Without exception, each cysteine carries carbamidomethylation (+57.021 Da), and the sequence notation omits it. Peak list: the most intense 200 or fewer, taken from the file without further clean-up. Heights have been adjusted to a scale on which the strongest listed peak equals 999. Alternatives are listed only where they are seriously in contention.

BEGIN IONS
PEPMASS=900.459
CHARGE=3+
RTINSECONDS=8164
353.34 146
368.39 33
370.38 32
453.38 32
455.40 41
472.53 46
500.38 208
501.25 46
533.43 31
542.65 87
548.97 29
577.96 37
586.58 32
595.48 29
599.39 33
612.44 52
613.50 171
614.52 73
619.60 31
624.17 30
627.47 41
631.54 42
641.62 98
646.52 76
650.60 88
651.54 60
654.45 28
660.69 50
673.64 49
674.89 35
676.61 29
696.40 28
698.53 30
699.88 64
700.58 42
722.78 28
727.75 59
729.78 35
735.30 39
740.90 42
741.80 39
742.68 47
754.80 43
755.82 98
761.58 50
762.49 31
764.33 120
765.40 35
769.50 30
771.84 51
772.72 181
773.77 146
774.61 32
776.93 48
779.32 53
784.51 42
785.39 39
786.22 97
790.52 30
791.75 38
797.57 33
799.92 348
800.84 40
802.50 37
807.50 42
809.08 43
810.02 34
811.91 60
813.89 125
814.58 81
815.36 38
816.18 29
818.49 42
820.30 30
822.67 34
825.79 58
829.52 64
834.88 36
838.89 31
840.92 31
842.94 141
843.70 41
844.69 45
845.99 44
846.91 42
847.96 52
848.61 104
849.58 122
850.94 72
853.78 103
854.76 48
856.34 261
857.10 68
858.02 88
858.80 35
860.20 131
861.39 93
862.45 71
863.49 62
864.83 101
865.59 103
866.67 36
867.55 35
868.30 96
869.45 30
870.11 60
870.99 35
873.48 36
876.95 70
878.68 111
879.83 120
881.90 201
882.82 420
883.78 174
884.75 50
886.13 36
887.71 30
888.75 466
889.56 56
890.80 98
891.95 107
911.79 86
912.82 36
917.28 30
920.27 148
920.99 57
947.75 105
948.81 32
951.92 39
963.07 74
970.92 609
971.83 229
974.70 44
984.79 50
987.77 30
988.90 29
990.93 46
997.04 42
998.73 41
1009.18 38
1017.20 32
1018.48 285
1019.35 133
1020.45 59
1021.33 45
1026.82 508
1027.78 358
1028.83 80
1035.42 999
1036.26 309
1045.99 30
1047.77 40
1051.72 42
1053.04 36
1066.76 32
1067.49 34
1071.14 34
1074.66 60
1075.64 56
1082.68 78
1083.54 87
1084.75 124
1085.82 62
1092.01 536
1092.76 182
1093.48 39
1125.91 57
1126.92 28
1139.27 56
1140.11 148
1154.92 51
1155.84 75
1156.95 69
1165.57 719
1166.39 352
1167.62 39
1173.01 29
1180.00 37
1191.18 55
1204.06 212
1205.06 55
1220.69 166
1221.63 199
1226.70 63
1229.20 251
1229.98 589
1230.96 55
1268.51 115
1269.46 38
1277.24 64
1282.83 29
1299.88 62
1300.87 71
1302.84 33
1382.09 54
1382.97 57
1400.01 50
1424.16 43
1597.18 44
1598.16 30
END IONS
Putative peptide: QLQFLETQLAQ[+0.9840]VSQHVSDLEEQK (85%); else QLQFLETQLAQVSQ[+0.9840]HVSDLEEQK (15%)
Localization is not certain.
Formula: C117H187N31O42; Cleavages seen: 11 of 22; Source protein: FYVE and coiled-coil domain-containing protein 1 (FYCO1, Q9BQS8); Protein positions: 514-536; Organism: Homo sapiens; Precursor neutral mass: 2698.355 Da; Order taken from the database: Q11-V12, S13-K23
Labelled peaks, assuming the first:
- y11²⁺, 650.60
- y13²⁺, 764.33
- y14²⁺, 799.92
- y15²⁺, 856.34
- y16²⁺, 920.27
- y17²⁺, 970.92
- y18²⁺, 1035.42
- y19²⁺, 1092.01
- y20²⁺, 1165.57
- y21²⁺, 1229.98
- y22³⁺, 858.02
- y21-H2O²⁺, 1220.69
- b18-H2O²⁺, 1018.48
- b21-H2O²⁺, 1204.06

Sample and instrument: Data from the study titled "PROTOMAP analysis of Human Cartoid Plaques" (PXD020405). Species: Homo sapiens. Sample details: material: carotid atherosclerotic plaque tissue; clinical group: carotid atherosclerosis; method: SDS-PAGE in-gel tryptic digest, label-free LC-MS/MS; fraction: gel band 2. The digest was prepared with trypsin. Frag. method: CID. Fragment tolerance: 0.5 m/z.